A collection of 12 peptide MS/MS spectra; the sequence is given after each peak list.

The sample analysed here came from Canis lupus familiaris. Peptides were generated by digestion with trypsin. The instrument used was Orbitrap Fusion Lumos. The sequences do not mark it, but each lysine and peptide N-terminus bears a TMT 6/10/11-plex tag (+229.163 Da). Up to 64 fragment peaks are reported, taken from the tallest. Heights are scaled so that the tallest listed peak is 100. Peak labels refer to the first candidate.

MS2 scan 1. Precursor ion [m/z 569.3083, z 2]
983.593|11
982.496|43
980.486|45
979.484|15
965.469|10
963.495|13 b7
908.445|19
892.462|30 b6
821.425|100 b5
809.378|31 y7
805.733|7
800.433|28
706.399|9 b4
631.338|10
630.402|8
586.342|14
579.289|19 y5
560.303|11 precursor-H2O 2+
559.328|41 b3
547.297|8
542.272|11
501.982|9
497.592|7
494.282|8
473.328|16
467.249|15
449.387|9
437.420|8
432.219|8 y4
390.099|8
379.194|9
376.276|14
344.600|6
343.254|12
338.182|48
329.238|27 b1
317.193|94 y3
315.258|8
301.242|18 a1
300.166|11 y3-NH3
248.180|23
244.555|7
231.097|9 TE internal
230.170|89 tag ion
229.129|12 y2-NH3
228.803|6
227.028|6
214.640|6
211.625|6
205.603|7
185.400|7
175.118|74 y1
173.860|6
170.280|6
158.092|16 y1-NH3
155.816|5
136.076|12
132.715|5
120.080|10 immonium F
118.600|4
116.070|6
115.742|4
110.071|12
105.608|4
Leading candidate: VTEFDAAR (confidence 99%)
Monoisotopic mass: 1136.6029 Da

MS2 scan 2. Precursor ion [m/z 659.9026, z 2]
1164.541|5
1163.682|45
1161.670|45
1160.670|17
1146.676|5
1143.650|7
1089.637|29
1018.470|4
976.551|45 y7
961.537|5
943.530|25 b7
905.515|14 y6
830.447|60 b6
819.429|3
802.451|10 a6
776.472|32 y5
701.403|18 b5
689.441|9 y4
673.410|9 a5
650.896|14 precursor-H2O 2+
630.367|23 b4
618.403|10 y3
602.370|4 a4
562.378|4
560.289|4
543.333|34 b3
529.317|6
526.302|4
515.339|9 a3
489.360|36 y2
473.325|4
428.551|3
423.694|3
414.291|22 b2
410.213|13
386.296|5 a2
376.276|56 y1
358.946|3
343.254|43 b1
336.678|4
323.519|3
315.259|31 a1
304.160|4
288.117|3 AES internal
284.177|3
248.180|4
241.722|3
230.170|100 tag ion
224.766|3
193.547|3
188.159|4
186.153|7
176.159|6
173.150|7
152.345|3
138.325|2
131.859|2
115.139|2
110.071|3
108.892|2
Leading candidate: LAESAEIK (confidence 99%)
Monoisotopic mass: 1317.7910 Da

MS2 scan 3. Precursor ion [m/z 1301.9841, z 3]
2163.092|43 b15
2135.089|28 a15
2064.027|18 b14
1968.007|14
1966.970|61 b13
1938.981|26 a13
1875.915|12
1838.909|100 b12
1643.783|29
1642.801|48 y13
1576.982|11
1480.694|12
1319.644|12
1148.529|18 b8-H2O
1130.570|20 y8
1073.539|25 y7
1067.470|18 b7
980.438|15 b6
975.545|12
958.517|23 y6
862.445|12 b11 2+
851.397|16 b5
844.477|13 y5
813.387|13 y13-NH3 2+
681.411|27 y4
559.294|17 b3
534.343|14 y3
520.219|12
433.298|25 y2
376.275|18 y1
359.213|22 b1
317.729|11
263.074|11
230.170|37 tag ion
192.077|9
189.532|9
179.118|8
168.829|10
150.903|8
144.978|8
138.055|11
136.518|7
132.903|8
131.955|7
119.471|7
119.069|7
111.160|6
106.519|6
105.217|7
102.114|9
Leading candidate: EAEYEESVAKEDQPVVPGETQGDNYFTGK (confidence 99%)
Monoisotopic mass: 3902.9307 Da

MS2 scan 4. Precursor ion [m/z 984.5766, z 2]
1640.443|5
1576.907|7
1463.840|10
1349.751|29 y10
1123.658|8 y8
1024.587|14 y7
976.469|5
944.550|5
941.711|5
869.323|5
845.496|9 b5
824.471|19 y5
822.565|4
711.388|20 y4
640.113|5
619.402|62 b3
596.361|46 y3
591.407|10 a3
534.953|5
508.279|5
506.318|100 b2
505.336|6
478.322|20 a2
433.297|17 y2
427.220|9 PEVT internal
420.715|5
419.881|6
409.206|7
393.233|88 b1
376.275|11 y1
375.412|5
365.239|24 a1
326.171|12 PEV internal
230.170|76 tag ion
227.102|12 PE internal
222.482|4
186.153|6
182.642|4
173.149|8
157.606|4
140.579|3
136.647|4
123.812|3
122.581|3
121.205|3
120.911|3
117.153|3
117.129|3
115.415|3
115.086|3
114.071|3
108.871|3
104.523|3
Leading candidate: YLLPEVTVLDYGK (confidence 99%)
Monoisotopic mass: 1967.1385 Da

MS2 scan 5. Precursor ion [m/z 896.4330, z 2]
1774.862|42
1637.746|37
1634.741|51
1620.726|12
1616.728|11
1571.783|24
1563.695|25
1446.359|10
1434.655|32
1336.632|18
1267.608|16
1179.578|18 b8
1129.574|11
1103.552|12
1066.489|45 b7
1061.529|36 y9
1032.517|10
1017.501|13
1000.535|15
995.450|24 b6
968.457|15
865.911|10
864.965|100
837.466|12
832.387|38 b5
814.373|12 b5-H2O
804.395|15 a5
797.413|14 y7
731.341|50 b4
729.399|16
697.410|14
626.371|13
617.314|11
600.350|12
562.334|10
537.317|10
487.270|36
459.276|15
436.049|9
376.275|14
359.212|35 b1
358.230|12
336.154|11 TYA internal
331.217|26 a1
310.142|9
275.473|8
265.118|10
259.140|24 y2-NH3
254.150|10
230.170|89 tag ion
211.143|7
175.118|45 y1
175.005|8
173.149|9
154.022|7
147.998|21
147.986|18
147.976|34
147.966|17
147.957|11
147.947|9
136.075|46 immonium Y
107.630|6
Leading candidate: EEQDTYALSSYTR (confidence 98%)
Monoisotopic mass: 1790.8526 Da

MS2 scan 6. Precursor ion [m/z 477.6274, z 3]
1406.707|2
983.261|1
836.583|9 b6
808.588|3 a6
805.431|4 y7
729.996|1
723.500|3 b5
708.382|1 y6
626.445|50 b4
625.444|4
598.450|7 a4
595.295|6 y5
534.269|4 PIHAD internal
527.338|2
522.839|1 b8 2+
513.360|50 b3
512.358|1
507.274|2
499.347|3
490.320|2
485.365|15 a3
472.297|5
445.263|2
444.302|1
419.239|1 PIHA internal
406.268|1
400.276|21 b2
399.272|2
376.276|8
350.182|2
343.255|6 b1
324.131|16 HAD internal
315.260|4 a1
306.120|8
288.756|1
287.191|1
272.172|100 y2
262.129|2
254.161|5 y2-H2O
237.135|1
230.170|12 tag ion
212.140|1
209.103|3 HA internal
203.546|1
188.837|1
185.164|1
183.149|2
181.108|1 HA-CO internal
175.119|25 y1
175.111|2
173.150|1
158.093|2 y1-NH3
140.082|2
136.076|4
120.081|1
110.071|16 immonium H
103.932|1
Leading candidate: LGLIPIHADPR (confidence 99%)
Monoisotopic mass: 1429.8608 Da

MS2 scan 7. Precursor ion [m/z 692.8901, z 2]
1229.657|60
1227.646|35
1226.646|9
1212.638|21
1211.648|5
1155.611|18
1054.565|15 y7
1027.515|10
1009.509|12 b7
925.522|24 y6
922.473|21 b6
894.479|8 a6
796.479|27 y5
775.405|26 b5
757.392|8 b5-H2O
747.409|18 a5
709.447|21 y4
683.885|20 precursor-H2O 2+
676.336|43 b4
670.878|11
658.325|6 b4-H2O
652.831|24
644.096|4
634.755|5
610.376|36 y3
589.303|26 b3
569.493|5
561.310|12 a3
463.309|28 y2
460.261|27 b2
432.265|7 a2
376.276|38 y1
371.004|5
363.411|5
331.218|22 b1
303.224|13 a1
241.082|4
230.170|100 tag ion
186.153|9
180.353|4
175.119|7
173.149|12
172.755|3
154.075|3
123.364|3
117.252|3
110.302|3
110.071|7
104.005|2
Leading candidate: TEESVFSK (confidence 99%)
Monoisotopic mass: 1383.7651 Da

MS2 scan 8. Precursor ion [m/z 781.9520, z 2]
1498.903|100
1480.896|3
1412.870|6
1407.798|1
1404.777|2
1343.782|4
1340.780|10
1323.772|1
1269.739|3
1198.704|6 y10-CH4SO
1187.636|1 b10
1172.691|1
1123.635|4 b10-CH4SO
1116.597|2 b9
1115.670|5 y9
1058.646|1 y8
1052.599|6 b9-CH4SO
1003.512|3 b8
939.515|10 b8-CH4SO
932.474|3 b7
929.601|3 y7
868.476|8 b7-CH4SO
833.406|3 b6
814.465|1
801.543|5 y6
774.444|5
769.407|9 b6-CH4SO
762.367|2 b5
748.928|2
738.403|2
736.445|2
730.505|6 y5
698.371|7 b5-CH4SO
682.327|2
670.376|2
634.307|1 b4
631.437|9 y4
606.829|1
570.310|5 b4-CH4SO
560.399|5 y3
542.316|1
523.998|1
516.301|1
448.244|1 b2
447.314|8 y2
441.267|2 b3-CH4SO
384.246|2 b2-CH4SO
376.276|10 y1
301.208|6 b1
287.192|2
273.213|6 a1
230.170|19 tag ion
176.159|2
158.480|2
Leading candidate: AM[+15.9949]GEQAVALAK (confidence 99%)
Monoisotopic mass: 1561.8904 Da

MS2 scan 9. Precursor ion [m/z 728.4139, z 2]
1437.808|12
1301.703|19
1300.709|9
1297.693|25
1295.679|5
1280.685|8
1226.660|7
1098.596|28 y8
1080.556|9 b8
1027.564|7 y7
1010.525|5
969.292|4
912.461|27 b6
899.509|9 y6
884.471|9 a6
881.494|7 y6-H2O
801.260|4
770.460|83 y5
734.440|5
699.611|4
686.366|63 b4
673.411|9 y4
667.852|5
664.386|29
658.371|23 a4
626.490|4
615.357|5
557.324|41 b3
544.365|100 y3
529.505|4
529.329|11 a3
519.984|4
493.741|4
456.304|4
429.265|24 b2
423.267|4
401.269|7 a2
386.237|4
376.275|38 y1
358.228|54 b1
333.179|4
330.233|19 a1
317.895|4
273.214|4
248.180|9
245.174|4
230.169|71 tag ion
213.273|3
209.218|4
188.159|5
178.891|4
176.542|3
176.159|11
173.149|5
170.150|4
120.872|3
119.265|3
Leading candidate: QAQEPEPAK (confidence 99%)
Monoisotopic mass: 1454.8135 Da

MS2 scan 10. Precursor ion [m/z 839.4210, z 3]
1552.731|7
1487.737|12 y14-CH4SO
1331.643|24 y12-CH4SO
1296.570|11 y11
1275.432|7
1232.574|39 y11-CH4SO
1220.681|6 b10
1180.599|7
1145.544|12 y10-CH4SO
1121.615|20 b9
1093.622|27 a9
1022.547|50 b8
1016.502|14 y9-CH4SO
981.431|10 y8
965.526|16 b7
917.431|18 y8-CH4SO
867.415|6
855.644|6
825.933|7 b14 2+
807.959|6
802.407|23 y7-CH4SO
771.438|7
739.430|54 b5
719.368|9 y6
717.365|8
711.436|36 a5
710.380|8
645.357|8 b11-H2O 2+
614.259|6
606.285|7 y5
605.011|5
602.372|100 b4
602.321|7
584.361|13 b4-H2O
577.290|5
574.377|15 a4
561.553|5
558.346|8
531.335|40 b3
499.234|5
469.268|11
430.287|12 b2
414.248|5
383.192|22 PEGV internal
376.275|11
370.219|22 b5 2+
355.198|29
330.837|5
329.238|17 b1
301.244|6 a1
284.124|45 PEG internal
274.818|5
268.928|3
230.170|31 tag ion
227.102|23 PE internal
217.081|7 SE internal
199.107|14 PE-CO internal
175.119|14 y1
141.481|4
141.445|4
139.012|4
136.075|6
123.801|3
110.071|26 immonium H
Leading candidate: VTTAHPEGVVSEVDM[+15.9949]LSSQER (confidence 99%)
Monoisotopic mass: 2515.2427 Da

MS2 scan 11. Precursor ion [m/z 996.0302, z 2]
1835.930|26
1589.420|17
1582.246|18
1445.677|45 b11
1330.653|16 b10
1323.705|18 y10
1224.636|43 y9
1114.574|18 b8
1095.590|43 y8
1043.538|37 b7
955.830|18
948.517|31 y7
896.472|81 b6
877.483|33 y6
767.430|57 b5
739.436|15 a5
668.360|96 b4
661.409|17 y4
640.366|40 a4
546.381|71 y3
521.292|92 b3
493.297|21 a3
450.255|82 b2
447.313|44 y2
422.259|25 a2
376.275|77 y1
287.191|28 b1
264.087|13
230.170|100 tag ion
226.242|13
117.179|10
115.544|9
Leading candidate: GYAFVEFASEDVAK (confidence 99%)
Monoisotopic mass: 1990.0453 Da

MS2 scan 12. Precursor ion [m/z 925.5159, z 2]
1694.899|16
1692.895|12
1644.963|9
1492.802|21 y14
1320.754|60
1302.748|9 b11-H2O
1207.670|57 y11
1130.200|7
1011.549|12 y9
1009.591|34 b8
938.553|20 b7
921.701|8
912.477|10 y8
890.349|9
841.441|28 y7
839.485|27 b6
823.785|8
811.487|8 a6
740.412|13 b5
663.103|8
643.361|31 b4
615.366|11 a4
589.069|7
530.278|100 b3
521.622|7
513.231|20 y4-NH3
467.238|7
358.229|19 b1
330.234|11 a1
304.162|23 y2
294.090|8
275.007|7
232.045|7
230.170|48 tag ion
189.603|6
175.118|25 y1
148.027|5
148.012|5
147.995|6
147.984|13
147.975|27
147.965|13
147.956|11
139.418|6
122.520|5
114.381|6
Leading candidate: QGDLPVVAPLTPEER (confidence 99%)
Monoisotopic mass: 1849.0148 Da